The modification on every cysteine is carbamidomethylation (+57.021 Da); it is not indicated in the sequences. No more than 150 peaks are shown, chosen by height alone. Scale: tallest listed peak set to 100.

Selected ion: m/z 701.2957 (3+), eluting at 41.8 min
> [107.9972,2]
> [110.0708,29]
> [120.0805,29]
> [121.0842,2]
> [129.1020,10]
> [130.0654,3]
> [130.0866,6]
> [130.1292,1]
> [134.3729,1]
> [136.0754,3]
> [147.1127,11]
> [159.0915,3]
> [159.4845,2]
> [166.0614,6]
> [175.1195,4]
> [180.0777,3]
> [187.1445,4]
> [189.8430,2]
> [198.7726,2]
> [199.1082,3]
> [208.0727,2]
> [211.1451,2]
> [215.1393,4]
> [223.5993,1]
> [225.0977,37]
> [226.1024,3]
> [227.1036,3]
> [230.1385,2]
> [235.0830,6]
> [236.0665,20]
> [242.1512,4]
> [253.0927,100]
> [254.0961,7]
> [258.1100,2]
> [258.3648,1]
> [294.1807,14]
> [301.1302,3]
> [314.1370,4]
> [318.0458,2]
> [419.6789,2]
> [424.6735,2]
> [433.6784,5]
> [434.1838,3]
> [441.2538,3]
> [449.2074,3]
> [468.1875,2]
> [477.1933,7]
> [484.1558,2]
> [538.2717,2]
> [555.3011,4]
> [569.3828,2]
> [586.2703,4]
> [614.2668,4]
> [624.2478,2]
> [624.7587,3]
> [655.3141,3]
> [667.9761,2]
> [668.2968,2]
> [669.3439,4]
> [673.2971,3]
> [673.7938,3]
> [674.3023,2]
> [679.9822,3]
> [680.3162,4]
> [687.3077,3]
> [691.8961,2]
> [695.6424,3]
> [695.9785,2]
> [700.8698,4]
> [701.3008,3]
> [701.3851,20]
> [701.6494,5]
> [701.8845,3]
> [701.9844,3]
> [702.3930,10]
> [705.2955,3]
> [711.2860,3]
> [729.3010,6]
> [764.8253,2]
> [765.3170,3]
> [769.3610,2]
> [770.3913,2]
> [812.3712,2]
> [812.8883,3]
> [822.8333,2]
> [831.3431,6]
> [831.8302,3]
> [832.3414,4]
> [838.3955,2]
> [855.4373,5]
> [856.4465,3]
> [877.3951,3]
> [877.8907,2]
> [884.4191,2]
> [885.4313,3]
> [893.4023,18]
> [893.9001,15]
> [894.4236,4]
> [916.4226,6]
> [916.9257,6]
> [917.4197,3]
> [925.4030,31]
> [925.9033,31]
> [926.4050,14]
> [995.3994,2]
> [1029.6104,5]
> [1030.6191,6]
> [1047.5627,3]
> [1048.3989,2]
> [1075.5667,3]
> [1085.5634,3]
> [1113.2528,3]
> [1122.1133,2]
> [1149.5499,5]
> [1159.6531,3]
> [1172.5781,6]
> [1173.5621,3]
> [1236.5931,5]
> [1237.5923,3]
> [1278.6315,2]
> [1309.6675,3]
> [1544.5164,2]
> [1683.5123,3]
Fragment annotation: 147.1127 = y1, 294.1807 = y2, 441.2538 = y3, 555.3011 = y4, 669.3439 = y5, 855.4373 = y6, 687.3077 = y10^2+, 812.3712 = y12^2+, 925.4030 = y14^2+, 253.0927 = b2, 729.3010 = b6, 433.6784 = b7^2+, 477.1933 = b8^2+, 624.2478 = b10^2+, 831.3431 = b13^2+, 129.1020 = y1-18, 130.0866 = y1-17, 538.2717 = y4-17, 838.3955 = y6-17, 655.3141 = y10-64^2+, 235.0830 = b2-18, 711.2860 = b6-18, 424.6735 = b7-18^2+, 468.1875 = b8-18^2+, 765.3170 = b12-18^2+, 822.8333 = b13-17^2+, 225.0977 = a2, 695.6424 = precursor-17^3+, 701.3008 = precursor^3+, 199.1082 = int. PE-28, 227.1036 = int. PE, 301.1302 = int. YH, 314.1370 = int. PES, 110.0708 = Imm-H, 120.0805 = Imm-F, 136.0754 = Imm-Y, 159.0915 = Imm-W, 121.0842 = Imm-F isotope, 226.1024 = a2 isotope, 254.0961 = b2 isotope, 434.1838 = b7^2+ isotope, 695.9785 = precursor-17^3+ isotope, 856.4465 = y6 isotope, 925.9033 = y14^2+ isotope, 926.4050 = y14^2+ 2nd isotope
Top candidate: DHPESYHSFM[Oxidation]WNNFFK (more likely than not, 65%); N[Deamidated]HPESYHSYMWNNFFK (less likely, 25%)
The fragments do not clearly separate these candidates.
Measured neutral mass: 2100.865 Da

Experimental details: The sample was obtained from Homo sapiens. Enzyme: trypsin. The technique used to fragment the peptides was HCD.